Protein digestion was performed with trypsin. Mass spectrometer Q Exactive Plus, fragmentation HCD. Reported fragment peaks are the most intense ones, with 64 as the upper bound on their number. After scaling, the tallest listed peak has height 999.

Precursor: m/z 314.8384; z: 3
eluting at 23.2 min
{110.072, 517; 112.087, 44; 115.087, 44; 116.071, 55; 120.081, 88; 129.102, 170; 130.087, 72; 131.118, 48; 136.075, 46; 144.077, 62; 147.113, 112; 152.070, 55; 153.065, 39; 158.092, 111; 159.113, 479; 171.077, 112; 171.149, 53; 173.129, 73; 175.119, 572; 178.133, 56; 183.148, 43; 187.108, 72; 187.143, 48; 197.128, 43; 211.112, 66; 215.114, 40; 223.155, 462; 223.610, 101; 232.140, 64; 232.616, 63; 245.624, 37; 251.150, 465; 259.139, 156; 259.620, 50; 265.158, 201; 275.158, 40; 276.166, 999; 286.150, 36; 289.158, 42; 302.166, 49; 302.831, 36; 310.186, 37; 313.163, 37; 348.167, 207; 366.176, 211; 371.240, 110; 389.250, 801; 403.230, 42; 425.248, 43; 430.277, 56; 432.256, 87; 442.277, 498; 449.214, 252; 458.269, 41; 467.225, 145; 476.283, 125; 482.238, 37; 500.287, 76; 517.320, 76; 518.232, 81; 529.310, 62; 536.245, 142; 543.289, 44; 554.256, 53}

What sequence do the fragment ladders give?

The neutral mass calculated from the precursor m/z 314.8384 and charge 3+ is 941.493 Da.

Starting from water plus a proton (19.018), the y series reads from the C-terminus:
y1 175.119: +156.101 = R
y2 276.166: +101.047 = T
y3 389.250: +113.084 = L/I
y4 476.283: +87.033 = S
Taking the last y ion from MH+ leaves 466.22 = residues not identified by this step

b series, N-terminal end first, starting from the mass of a proton (1.007):
b2 251.150: +250.143 = tentatively H + L/I, order unknown
b3 366.176: +115.026 = D
b4 467.225: +101.049 = T
b5 554.256: +87.031 = S
From the final b ion to the full peptide (MH+, water subtracted): 370.23 = residues not identified by this step

Combined: <250.143>DTSLTR. These steps give only the mass of each gap. Read L as L or I.

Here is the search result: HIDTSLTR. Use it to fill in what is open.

- HI: calculated 250.143, observed 250.143
The whole peptide comes to 941.493 Da, against 941.493 measured.

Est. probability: 0.99
Peaks accounted for: 110.07 -> Imm-H | 112.09 -> Imm-R-NH3 | 158.09 -> y1-NH3 | 175.12 -> y1 | 223.16 -> a2 | 251.15 -> b2 | 259.14 -> y2-NH3 | 276.17 -> y2 | 348.17 -> b3-H2O | 366.18 -> b3 | 371.24 -> y3-H2O | 389.25 -> y3 | 449.21 -> b4-H2O | 458.27 -> y4-H2O | 467.23 -> b4 | 476.28 -> y4 | 536.25 -> b5-H2O | 554.26 -> b5